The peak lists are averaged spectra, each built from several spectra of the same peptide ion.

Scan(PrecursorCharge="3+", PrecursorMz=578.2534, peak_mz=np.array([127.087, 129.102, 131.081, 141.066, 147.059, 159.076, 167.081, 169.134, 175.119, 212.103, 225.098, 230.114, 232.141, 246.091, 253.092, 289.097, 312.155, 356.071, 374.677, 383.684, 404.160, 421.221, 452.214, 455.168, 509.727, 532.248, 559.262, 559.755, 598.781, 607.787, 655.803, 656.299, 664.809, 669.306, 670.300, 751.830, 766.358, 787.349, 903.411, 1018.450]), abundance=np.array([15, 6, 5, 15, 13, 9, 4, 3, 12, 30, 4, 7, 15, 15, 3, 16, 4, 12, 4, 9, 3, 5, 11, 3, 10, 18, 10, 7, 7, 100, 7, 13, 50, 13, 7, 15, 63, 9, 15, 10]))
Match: GTAM(co2)NPVDHPHGGGEGR
Conf.: very high
Other contenders: none in contention
Monoisotopic mass: 1731.7383 Da
Bond coverage: 12 of 16
Taxon: Escherichia coli
Residues the ladder does not order: G1-T2, G12-E15
Marked peaks: [(175.119, "y1"), (232.141, "y2"), (532.248, "y6"), (669.306, "y7"), (766.358, "y8"), (383.684, "y8 2+"), (903.411, "y9"), (452.214, "y9 2+"), (1018.450, "y10"), (509.727, "y10 2+"), (559.262, "y11 2+"), (607.787, "y12 2+"), (664.809, "y13 2+"), (159.076, "b2"), (230.114, "b3"), (374.677, "y8-H2O 2+"), (598.781, "y12-H2O 2+"), (655.803, "y13-H2O 2+"), (656.299, "y13-NH3 2+"), (141.066, "b2-H2O"), (212.103, "b3-H2O"), (131.081, "a2"), (225.098, "int DH-CO"), (253.092, "int DH"), (312.155, "int PVD"), (559.755, "y11 2+ iso1"), (670.300, "y7 iso1")]

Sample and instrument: Species: Escherichia coli. Ions fragmented via HCD.